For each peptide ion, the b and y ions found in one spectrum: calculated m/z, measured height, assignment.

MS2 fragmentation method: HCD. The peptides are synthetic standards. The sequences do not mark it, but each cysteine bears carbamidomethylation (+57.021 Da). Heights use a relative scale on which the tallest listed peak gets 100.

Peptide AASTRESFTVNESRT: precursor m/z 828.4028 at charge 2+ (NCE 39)
[120.066,6] [y1] [143.081,63] [b2] [230.114,25] [b3] [276.167,10] [y2] [363.199,100] [y3] [476.230,9] [b9 2+]
[487.262,30] [b5] [492.241,13] [y4] [606.284,29] [y5] [616.305,19] [b6] [663.326,12] [y11 2+] [703.337,15] [b7]
[705.353,38] [y6] [768.874,49] [b14 2+] [806.400,71] [y7] [850.405,24] [b8] [951.453,46] [b9] [953.469,33] [y8]
[1040.501,59] [y9] [1050.521,37] [b10] [1164.564,32] [b11] [1169.543,45] [y10] [1293.607,30] [b12] [1380.639,9] [b13]

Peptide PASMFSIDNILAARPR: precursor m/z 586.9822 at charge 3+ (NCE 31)
[169.097,30] [b2] [175.119,8] [y1] [256.129,24] [b3] [272.172,5] [y2] [387.170,4] [b4] [428.273,1] [y3]
[455.783,30] [y8 2+] [499.310,2] [y4] [513.296,7] [y9 2+] [534.238,1] [b5] [569.838,8] [y10 2+] [570.347,9] [y5]
[613.354,37] [y11 2+] [683.431,5] [y6] [686.888,58] [y12 2+] [744.387,1] [b14 2+] [795.925,100] [y14 2+] [831.443,58] [y15 2+]
[910.558,2] [y8] [963.424,1] [b9] [1025.585,1] [y9]

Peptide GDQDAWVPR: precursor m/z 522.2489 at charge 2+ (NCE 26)
[173.056,13] [b2] [175.119,6] [y1] [272.172,100] [y2] [279.163,1] [y4 2+] [301.114,8] [b3] [371.240,58] [y3]
[416.141,12] [b4] [436.225,12] [y7 2+] [487.178,15] [b5] [493.738,1] [y8 2+] [557.319,77] [y4] [628.357,46] [y5]
[673.258,9] [b6] [743.383,60] [y6] [772.326,9] [b7] [871.442,9] [y7]

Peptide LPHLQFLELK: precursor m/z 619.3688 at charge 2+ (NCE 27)
[147.113,6] [y1] [211.144,4] [b2] [260.197,14] [y2] [348.203,5] [b3] [368.711,1] [b6 2+] [389.239,2] [y3]
[425.253,1] [b7 2+] [461.287,2] [b4] [489.774,1] [b8 2+] [502.324,1] [y4] [514.300,100] [y8 2+] [546.316,1] [b9 2+]
[562.827,40] [y9 2+] [589.346,1] [b5] [649.392,3] [y5] [736.414,2] [b6] [777.451,8] [y6] [849.498,2] [b7]
[890.535,10] [y7] [978.541,7] [b8] [1027.594,9] [y8] [1091.625,2] [b9] [1124.646,1] [y9]

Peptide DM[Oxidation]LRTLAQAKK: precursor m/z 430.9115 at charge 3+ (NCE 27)
[147.113,17] [y1] [173.626,1] [y3 2+] [237.655,4] [y4 2+] [263.070,19] [b2] [266.631,6] [b4 2+] [273.174,14] [y5 2+]
[275.208,7] [y2] [317.155,10] [b5 2+] [329.716,2] [y6 2+] [346.245,22] [y3] [373.697,7] [b6 2+] [376.154,2] [b3]
[380.240,2] [y7 2+] [409.215,7] [b7 2+] [458.290,24] [y8 2+] [473.245,1] [b8 2+] [474.303,28] [y4] [508.763,1] [b9 2+]
[514.832,100] [y9 2+] [532.255,7] [b4] [545.341,57] [y5] [588.350,7] [y10 2+] [633.302,25] [b5] [658.425,5] [y6]
[746.387,16] [b6] [759.472,4] [y7] [817.424,9] [b7] [945.482,2] [b8] [1016.519,3] [b9]

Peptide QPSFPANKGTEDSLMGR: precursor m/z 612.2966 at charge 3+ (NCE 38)
[175.119,71] [y1] [226.119,59] [b2] [232.140,19] [y2] [363.181,30] [y3] [476.265,12] [y4] [547.269,12] [y10 2+]
[563.297,69] [y5] [604.290,9] [y11 2+] [678.324,45] [y6] [680.312,10] [b13 2+] [688.335,33] [y13 2+] [807.367,31] [y7]
[908.414,28] [y8] [965.436,100] [y9] [1093.531,20] [y10]